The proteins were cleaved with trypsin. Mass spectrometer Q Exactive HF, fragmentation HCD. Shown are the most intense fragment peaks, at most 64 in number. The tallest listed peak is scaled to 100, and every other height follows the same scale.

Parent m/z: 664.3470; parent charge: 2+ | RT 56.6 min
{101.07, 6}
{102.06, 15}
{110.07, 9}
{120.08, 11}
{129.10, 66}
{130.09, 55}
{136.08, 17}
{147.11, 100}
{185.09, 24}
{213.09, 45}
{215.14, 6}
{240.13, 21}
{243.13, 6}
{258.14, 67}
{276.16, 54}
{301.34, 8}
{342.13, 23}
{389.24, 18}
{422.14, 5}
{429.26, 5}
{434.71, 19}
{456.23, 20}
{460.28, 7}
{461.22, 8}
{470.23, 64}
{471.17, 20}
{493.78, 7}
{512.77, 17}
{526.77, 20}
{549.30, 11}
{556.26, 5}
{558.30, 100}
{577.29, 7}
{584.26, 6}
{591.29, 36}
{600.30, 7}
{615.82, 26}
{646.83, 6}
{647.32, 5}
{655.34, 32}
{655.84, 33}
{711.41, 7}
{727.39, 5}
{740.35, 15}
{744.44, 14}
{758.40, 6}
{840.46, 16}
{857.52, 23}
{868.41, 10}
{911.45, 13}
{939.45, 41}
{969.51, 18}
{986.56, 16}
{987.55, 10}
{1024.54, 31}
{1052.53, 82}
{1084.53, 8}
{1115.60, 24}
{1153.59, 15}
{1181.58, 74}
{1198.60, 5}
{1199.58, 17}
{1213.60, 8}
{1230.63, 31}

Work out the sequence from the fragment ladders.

Precursor m/z 664.3470, charge 2+, neutral mass 1326.679 Da.

y ions in order from the C-terminus, measured from water plus a proton (19.018):
y1 147.11: +128.09 = K
y2 276.16: +129.05 = E
y3 389.24: +113.08 = L/I
y4 460.28: +71.04 = A
y6 744.44: +284.16 = a gap that may be Q + R (this step gives no order)
y7 857.52: +113.08 = L/I
y8 986.56: +129.04 = E
y9 1115.60: +129.04 = E
y10 1230.63: +115.03 = D
Subtract the last y ion from the whole peptide (MH+): 97.06 = P

b series, N-terminal end first, starting from the mass of a proton (1.007):
b2 213.09: +212.08 = a gap that may be D + P (this step gives no order)
b3 342.13: +129.04 = E
b4 471.17: +129.04 = E
b5 584.26: +113.09 = L/I
b6 740.35: +156.09 = R
b7 868.41: +128.06 = Q
b8 939.45: +71.04 = A
b9 1052.53: +113.08 = L/I
b10 1181.58: +129.05 = E
What is left from the last b ion to MH+ less water: 128.10 = K

Record: peptide PDEELRQALEK, matched; mass 1326.678 Da, calculated. The ladders do not distinguish L from I.

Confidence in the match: almost certain
Identified fragments: 558.30: y9²⁺, 147.11: y1, 1052.53: b9, 1181.58: b10, 258.14: y2-H2O, 129.10: y1-H2O, 470.23: b8²⁺, 130.09: y1-NH3, 276.16: y2, 213.09: b2, 939.45: b8, 591.29: b10²⁺, 655.84: parent-NH3²⁺, 655.34: parent-H2O²⁺, 1230.63: y10, 1024.54: a9, 615.82: y10²⁺, 185.09: a2, 1115.60: y9, 857.52: y7, 342.13: b3, 471.17: b4, 526.77: b9²⁺, 434.71: b7²⁺, 389.24: y3, 986.56: y8, 740.35: b6, 102.06: imm E, 1153.59: a10, 744.44: y6, 911.45: a8, 549.30: y9-H2O²⁺, 868.41: b7, 461.22: b8-H2O²⁺, 1213.60: y10-NH3, 460.28: y4, 493.78: y8²⁺, 101.07: imm Q, 584.26: b5, 215.14: int(EL-CO), 243.13: int(EL), 556.26: a5, 429.26: y7²⁺